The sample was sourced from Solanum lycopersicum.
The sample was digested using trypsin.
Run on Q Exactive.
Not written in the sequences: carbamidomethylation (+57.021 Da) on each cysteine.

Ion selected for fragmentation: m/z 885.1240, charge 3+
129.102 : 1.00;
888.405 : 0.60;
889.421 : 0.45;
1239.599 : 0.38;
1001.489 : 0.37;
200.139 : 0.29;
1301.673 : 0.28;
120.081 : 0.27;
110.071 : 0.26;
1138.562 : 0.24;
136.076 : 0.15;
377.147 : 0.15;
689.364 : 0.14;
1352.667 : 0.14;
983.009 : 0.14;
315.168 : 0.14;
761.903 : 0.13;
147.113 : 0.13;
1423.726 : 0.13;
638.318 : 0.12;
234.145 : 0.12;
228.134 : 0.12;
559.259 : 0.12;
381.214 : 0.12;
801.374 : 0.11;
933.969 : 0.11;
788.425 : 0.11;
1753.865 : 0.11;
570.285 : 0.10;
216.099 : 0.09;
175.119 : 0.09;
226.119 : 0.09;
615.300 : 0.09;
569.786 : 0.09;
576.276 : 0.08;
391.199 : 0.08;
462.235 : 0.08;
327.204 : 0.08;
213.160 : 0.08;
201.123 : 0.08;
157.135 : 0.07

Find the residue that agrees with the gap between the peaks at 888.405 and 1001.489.
The gap is 113.084, which matches leucine or isoleucine (L/I), residue mass 113.084.

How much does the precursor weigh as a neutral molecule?
Evaluating 3 × (m/z − 1.00728) gives 2652.350 Da.

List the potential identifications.
AKDFNIVLDDVAITHLSYGAEFSK
Reliability: secure, 99%

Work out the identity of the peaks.
110.071 Imm-H, 120.081 Imm-F, 129.102 y1-H2O, 136.076 Imm-Y, 147.113 y1, 200.139 b2, 201.123 internal LS, 213.160 internal IV, 228.134 internal NI, 234.145 y2, 315.168 b3, 327.204 internal NIV, 377.147 internal DFN, 381.214 y3, 391.199 internal KDF, 462.235 b4, 559.259 b5-NH3, 569.786 y10++, 570.285 y10++ isotope, 576.276 b5, 638.318 y6, 689.364 b6, 761.903 y14++, 788.425 b7, 801.374 y7, 888.405 y8, 983.009 y18++, 1001.489 y9, 1138.562 y10, 1239.599 y11, 1301.673 b12, 1352.667 y12, 1423.726 y13